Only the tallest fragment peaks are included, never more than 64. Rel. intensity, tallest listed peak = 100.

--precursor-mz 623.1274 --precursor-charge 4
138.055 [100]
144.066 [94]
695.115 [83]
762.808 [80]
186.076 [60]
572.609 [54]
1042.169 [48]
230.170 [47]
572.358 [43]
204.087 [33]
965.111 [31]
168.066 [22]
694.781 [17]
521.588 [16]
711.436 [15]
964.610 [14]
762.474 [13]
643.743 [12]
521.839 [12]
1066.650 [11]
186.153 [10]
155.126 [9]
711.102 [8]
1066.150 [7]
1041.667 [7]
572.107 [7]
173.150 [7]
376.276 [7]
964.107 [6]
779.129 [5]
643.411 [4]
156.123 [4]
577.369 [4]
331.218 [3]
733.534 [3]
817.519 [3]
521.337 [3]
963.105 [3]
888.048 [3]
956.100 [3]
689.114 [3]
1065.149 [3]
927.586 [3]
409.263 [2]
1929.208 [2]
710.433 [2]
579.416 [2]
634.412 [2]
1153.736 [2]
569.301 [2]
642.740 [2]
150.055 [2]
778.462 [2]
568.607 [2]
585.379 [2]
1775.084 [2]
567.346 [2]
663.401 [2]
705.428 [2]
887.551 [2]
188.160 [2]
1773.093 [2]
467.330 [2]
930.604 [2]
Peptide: (+229.16)-TK(+229.16)ELGYTVK(+229.16)K(+229.16) and O-linked sugar of composition HexNAc2 (+406.159 Da), position not fixed by the fragments (high, 90%)
Ion assignments: 138.055: oxonium HexNAc fragment; 144.066: oxonium HexNAc fragment; 168.066: oxonium HexNAc-2H2O; 186.076: oxonium HexNAc-H2O; 204.087: oxonium HexNAc; 230.170: cleaved tag; 331.218: b1; 376.276: y1; 409.263: b3(2+); 467.330: y4(2+); 521.588: Y0(4+); 521.839: Y0(4+) isotope; 572.358: Y1(4+); 572.609: Y1(4+) isotope; 577.369: y6(2+); 695.115: Y0(3+); 733.534: y2; 762.808: Y1(3+); 817.519: b3; 930.604: b4; 1042.169: Y0(2+); 1153.736: y6

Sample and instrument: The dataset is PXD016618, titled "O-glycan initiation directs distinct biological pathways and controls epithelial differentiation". Sample species: Homo sapiens. Reduction, alkylation, tryptic digestion, neuraminidase desialylation, TMT10plex labelling of wild type and GALNT1/2/3 knockout clones, Jacalin lectin weak affinity enrichment, high pH fractionation; nanoLC on Orbitrap Fusion with HCD/ETD fragmentation. Sample details: run type: fraction series; strain: HaCaT; material: keratinocyte cell line; extract: Jacalin lectin enriched desialylated O-glycopeptides; method: TMT10plex, Orbitrap Fusion, HCD/ETD; mixed conditions: wild type, GALNT1 knockout, GALNT2 knockout, GALNT3 knockout (three clones each); fraction: high pH fraction 7. The sample was digested using trypsin.